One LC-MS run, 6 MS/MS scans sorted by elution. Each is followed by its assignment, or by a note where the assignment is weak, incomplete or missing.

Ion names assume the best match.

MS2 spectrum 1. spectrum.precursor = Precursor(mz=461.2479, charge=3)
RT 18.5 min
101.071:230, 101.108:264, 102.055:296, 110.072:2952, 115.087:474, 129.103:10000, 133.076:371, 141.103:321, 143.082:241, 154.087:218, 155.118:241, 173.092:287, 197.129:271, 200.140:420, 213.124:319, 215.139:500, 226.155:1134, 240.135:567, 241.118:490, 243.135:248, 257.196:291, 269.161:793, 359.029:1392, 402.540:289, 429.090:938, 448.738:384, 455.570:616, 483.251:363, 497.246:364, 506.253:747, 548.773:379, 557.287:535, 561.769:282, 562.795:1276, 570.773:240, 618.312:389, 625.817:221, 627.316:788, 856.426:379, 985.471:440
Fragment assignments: none
Sequence: unassigned

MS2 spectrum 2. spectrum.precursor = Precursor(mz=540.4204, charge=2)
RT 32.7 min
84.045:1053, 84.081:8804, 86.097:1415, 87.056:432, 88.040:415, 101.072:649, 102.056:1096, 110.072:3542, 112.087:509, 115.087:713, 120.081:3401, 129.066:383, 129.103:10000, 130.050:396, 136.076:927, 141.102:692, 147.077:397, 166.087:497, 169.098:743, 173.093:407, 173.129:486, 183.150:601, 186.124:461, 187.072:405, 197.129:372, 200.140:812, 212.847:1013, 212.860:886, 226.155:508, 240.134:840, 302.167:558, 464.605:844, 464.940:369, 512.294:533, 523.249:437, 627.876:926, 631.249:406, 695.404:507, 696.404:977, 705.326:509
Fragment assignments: none
Sequence: unidentified

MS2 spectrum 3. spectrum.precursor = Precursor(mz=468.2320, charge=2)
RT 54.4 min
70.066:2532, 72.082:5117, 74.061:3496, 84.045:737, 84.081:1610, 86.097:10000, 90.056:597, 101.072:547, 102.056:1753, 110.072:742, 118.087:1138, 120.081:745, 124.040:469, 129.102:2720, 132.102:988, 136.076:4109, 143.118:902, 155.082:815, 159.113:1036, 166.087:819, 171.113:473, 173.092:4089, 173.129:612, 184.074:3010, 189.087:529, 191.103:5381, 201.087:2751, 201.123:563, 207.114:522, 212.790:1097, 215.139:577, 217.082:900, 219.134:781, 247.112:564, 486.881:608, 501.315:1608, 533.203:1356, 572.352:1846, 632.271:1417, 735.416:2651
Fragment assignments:
ion	m/z
imm V	72.082
imm T	74.061
imm L/I	86.097
y1	90.056
y2-18	173.092
y2	191.103
b2	247.112
b5	533.203
b6	632.271
Sequence: VM(ox)DGNVITA
ID confidence: 0.90

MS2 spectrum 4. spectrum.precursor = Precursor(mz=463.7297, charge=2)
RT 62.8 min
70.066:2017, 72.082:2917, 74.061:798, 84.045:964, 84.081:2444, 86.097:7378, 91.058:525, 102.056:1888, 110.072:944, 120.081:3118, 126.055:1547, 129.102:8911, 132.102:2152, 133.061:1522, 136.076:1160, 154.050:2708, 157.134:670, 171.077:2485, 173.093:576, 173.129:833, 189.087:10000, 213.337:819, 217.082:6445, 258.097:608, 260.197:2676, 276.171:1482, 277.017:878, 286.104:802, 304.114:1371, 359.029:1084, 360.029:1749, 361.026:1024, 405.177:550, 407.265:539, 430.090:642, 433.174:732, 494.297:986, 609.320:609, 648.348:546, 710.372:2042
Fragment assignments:
ion	m/z
imm T	74.061
imm E-18	84.045
imm K-17	84.081
imm L/I	86.097
imm E	102.056
imm F	120.081
y1	132.102
a2	189.087
b2	217.082
y2	260.197
int FK	276.171
int TDS-18	286.104
int TDS	304.114
y3	407.265
y4	494.297
y5	609.320
y6	710.372
Sequence: SETDSFKL
ID confidence: 0.99

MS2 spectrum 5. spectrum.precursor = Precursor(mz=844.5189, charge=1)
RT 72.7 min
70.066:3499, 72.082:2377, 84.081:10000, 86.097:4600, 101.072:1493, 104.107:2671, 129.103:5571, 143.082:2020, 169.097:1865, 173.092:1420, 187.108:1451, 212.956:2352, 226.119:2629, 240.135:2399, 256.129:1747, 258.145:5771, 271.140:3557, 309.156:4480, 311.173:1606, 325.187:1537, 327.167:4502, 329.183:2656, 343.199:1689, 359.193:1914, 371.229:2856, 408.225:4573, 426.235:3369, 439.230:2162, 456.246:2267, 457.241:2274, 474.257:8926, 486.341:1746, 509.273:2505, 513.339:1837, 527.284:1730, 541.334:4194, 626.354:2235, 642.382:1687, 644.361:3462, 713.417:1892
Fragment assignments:
ion	m/z
imm K-17	84.081
imm L/I	86.097
b2	258.145
b3	371.229
a5	513.339
b5	541.334
b6	642.382
b7	713.417
Sequence: KELGITAL
ID confidence: 0.90

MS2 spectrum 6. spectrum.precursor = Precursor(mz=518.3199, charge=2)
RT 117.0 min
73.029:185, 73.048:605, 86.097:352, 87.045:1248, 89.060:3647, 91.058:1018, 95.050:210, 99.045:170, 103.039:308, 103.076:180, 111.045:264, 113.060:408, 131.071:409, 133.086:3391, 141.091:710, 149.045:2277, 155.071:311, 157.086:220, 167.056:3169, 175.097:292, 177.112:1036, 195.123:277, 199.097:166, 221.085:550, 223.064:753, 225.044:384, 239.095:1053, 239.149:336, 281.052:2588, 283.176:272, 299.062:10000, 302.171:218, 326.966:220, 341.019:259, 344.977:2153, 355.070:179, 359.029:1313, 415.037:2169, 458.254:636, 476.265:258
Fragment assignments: none
Sequence: unknown

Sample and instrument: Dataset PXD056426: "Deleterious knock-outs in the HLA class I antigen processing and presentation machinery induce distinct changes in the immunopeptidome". Sample organism: Homo sapiens. HLA-I complexes immunoprecipitated with cross-linked W6/32 antibody from 10^8 cells, C18 desalting, iRT spike-in; Easy-nLC 1200 with 450 mm C18 column, 120 min gradient, Q Exactive HF-X, DDA Top20 and DIA. Sample details: strain: HAP1; material: cultured cells; extract: HLA class I immunopeptides (W6/32 immunoprecipitation). Digestion enzyme: none used. Frag. method: HCD.